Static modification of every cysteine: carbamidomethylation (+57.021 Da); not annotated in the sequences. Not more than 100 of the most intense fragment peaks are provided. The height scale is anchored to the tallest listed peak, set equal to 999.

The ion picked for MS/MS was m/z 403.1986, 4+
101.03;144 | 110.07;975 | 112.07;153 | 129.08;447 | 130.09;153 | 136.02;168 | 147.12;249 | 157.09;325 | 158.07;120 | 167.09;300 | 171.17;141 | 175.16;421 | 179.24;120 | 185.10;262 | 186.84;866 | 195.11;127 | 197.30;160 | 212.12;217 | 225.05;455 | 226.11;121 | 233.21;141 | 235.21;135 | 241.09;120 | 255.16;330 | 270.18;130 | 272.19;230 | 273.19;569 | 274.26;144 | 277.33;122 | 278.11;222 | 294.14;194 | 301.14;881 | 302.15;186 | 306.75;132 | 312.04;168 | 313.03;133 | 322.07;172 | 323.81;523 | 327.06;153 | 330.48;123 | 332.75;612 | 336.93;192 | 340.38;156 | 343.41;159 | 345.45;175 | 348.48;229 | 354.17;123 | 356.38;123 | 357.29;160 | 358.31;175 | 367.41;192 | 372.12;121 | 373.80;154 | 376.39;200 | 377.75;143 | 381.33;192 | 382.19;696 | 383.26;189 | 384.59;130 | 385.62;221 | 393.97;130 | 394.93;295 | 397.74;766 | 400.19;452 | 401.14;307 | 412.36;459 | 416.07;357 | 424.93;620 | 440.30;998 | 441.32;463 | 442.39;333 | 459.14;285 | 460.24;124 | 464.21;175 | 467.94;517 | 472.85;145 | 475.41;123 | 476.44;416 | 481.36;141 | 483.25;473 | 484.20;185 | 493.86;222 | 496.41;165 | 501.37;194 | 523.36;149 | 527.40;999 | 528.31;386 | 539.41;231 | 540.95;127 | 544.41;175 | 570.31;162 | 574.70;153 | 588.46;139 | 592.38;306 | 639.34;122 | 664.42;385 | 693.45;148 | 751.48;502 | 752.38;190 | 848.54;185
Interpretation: HYVTSSSPSHSPAPR (99%)
Modifications: none; Elemental formula: C69H104N22O23; Theoretical neutral mass: 1608.7645 Da; Error: +0.5 ppm; Intensity explained: 35%; Cleavages seen: 10 of 14; Observed mass: 1608.765 Da; Order not shown by the fragments: H1-Y2, P12-A13
Peak labels: 110.07 immonium H, 136.02 immonium Y, 175.16 y1, 272.19 y2, 273.19 a2, 301.14 b2, 332.75 y6(2+), 376.39 y7(2+), 400.19 b3, 424.93 y8(2+), 440.30 y4, 483.25 b4-H2O, 484.20 b4-H2O M+1, 501.37 b4, 527.40 y5, 528.31 y5 M+1, 570.31 b5-H2O, 664.42 y6, 751.48 y7, 752.38 y7 M+1, 848.54 y8

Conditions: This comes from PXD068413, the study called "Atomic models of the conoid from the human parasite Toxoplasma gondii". Origin (species): Toxoplasma gondii. The digesting enzyme was trypsin. The instrument in this experiment was Orbitrap Eclipse. Fragment m/z values are accurate only to about 0.5.